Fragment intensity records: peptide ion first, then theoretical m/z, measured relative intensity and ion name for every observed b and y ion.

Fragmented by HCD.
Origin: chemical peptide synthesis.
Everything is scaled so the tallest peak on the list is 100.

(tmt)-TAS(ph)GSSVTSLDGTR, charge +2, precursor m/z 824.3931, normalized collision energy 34
{175.119, 14} (y1),
{331.218, 18} (b1),
{333.188, 100} (y3),
{402.255, 12} (b2),
{448.215, 4} (y4),
{561.299, 3} (y5),
{648.331, 4} (y6),
{749.379, 6} (y7),
{848.447, 3} (y8),
{935.479, 4} (y9),
{1022.511, 2} (y10),
{1079.533, 15} (y11),
{1315.598, 4} (b11)

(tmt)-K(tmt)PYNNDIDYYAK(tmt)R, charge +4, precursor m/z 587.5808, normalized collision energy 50
{175.119, 100} (y1),
{266.692, 3} (y2 2+),
{294.218, 47} (b1 2+),
{302.211, 4} (y3 2+),
{342.744, 7} (b2 2+),
{383.742, 5} (y4 2+),
{424.276, 19} (b3 2+),
{465.274, 44} (y5 2+),
{481.297, 30} (b4 2+),
{522.787, 3} (y6 2+),
{532.377, 4} (y2),
{538.319, 16} (b5 2+),
{579.329, 7} (y7 2+),
{587.428, 26} (b1),
{595.832, 52} (b6 2+),
{603.414, 7} (y3),
{636.843, 1} (y8 2+),
{652.374, 2} (b7 2+),
{693.864, 1} (y9 2+),
{709.888, 12} (b8 2+),
{750.886, 1} (y10 2+),
{766.477, 7} (y4),
{929.541, 21} (y5),
{1044.568, 8} (y6),
{1157.652, 5} (y7),
{1190.657, 2} (b6),
{1272.679, 2} (y8),
{1386.721, 1} (y9),
{1500.764, 1} (y10)

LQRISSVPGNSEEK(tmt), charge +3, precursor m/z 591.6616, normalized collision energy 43
{242.150, 11} (b2),
{376.276, 100} (y1),
{398.251, 19} (b3),
{495.259, 6} (y7 2+),
{505.318, 86} (y2),
{511.335, 3} (b4),
{598.367, 8} (b5),
{634.361, 34} (y3),
{685.399, 51} (b6),
{721.393, 28} (y4),
{784.468, 39} (b7),
{835.436, 9} (y5),
{892.457, 17} (y6),
{938.542, 8} (b9),
{989.510, 7} (y7),
{1052.585, 4} (b10)

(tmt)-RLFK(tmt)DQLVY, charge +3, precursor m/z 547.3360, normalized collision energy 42
{182.081, 15} (y1),
{193.639, 8} (b1 2+),
{281.150, 3} (y2),
{386.271, 8} (b1),
{502.344, 5} (b4 2+),
{559.858, 100} (b5 2+),
{623.887, 38} (b6 2+),
{646.424, 5} (b3),
{680.429, 5} (b7 2+)

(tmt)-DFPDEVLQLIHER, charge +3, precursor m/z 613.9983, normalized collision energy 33
{175.119, 12} (y1),
{221.114, 8} (y3 2+),
{277.656, 4} (y4 2+),
{304.162, 9} (y2),
{334.198, 3} (y5 2+),
{345.197, 6} (b1),
{398.227, 3} (y6 2+),
{441.220, 28} (y3),
{454.769, 6} (y7 2+),
{492.266, 27} (b2),
{554.305, 35} (y4),
{667.389, 45} (y5),
{704.345, 40} (b4),
{795.447, 55} (y6),
{833.388, 100} (b5),
{908.531, 36} (y7),
{932.456, 59} (b6),
{1007.600, 3} (y8),
{1045.540, 14} (b7),
{1173.599, 6} (b8),
{1286.683, 1} (b9)

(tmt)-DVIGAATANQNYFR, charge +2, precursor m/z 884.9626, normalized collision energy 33
{175.119, 26} (y1),
{322.187, 5} (y2),
{345.197, 100} (b1),
{444.266, 74} (b2),
{485.251, 4} (y3),
{557.350, 39} (b3),
{599.294, 4} (y4),
{614.371, 16} (b4),
{685.408, 17} (b5),
{727.352, 2} (y5),
{756.445, 14} (b6),
{841.395, 3} (y6),
{857.493, 7} (b7),
{912.432, 4} (y7),
{928.530, 4} (b8),
{1013.480, 5} (y8),
{1042.573, 3} (b9),
{1084.517, 6} (y9),
{1155.554, 4} (y10),
{1170.632, 1} (b10),
{1212.576, 19} (y11),
{1284.675, 2} (b11),
{1325.660, 10} (y12),
{1424.728, 5} (y13)

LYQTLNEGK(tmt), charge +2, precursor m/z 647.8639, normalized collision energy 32
{277.155, 16} (b2),
{376.276, 54} (y1),
{405.213, 17} (b3),
{433.297, 85} (y2),
{506.261, 13} (b4),
{509.790, 20} (y7 2+),
{562.340, 39} (y3),
{591.322, 9} (y8 2+),
{619.345, 17} (b5),
{676.383, 100} (y4),
{789.467, 28} (y5),
{890.514, 48} (y6),
{1018.573, 14} (y7)

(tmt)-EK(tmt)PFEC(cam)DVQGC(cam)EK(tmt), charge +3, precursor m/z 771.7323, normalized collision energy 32
{333.178, 2} (y3 2+),
{358.739, 8} (b2 2+),
{359.213, 5} (b1),
{376.276, 12} (y1),
{407.265, 1} (b3 2+),
{425.718, 2} (y5 2+),
{480.800, 5} (b4 2+),
{505.318, 9} (y2),
{545.321, 13} (b5 2+),
{625.336, 6} (b6 2+),
{665.349, 9} (y3),
{682.850, 100} (b7 2+),
{716.471, 6} (b2),
{722.370, 41} (y4),
{732.384, 25} (b8 2+),
{796.413, 28} (b9 2+),
{799.363, 2} (y11 2+),
{824.924, 7} (b10 2+),
{850.429, 20} (y5),
{904.939, 3} (b11 2+),
{949.497, 16} (y6),
{969.461, 5} (b12 2+),
{977.992, 6} (y12 2+),
{1064.524, 4} (y7),
{1089.635, 3} (b5),
{1224.555, 4} (y8),
{1353.598, 2} (y9),
{1364.692, 6} (b7),
{1463.760, 2} (b8),
{1597.719, 4} (y11)